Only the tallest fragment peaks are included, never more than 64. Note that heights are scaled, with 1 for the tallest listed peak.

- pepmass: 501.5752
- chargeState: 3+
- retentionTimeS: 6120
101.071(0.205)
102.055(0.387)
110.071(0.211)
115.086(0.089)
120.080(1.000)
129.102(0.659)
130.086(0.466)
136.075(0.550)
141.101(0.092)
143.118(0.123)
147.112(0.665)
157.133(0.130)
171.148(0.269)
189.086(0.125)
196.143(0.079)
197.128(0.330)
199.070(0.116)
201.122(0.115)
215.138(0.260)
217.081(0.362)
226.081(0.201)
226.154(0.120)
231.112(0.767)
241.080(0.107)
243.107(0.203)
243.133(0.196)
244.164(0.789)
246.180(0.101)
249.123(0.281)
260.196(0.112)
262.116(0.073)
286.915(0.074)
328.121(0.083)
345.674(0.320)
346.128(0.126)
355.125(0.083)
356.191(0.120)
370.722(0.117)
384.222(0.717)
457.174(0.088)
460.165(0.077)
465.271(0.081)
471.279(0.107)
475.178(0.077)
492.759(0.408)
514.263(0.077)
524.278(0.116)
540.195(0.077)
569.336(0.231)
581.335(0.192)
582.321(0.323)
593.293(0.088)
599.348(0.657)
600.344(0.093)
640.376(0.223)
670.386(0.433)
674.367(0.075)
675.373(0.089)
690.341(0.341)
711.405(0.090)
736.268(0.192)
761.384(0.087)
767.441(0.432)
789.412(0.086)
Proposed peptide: EFSEENPAQNLPK [90%]
Mass error: -0.7 ppm | Protein: Insulin-like peptide INSL5 (INSL5, Q9Y5Q6) | Location: 72-84 | Measured neutral mass: 1501.704 Da
Interpreted peaks:
120.080 → Imm-F
244.164 → y2
384.222 → y7 2+
147.112 → y1
129.102 → y1-H2O
599.348 → y5
130.086 → y1-NH3
670.386 → y6
767.441 → y7
102.055 → a1
217.081 → int SE
582.321 → y5-NH3
249.123 → a2
101.071 → Imm-Q
243.107 → int QN
189.086 → int SE-CO
226.154 → y2-H2O
356.191 → int QNL
199.070 → int SE-H2O
524.278 → int PAQNL
475.178 → b4-H2O
460.165 → int SEEN

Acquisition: Taxon: Homo sapiens. Recorded for this sample: material: colorectal tissue, microdissected cells (FFPE); clinical group: normal mucosa. The protein sample was treated with trypsin for digestion. The experiment used HCD for fragmentation.